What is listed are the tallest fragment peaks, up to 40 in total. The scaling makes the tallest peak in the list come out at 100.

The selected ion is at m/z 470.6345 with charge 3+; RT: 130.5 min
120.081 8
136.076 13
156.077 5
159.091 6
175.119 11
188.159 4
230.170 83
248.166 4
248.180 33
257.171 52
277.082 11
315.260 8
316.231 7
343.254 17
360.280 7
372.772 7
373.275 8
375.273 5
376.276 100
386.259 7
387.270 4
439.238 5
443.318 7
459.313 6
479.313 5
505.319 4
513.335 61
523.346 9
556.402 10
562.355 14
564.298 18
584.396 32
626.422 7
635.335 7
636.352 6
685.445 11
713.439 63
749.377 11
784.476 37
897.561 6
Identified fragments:
- y1, 376.276
- y2, 513.335
- y2^2+, 257.171
- y3, 626.422
- b1, 343.254
- b3, 584.396
- b4, 713.439
- b5, 784.476
- b6, 897.561
- a1, 315.260
- a2, 443.318
- a3, 556.402
- a4, 685.445
- tag ion, 230.170
What it could be: {"[TMT6plex]-LQLEAIHK[TMT6plex]": "99%"}
Elemental formula: C59[13C]8H114N14[15N]2O16
Mass error: +0.6 ppm
Backbone bonds with an ion: 6 of 7
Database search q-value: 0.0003
From protein: General transcription factor 3C polypeptide 2 (GTF3C2, Q8WUA4)
Residues: 832-839
Taxon: Homo sapiens
Precursor neutral mass: 1408.882 Da
Stretches of unproven order: Q2-L3

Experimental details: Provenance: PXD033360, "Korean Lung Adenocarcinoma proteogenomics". Origin (species): Homo sapiens. The sample: material: lung tissue; clinical group: never-smoker lung adenocarcinoma without EGFR or ALK alteration; extract: tryptic peptides, high-pH reversed-phase fraction, global proteome; fraction: 15. Protein cleavage by trypsin. Fragment spectra were generated by HCD and measured on Q Exactive.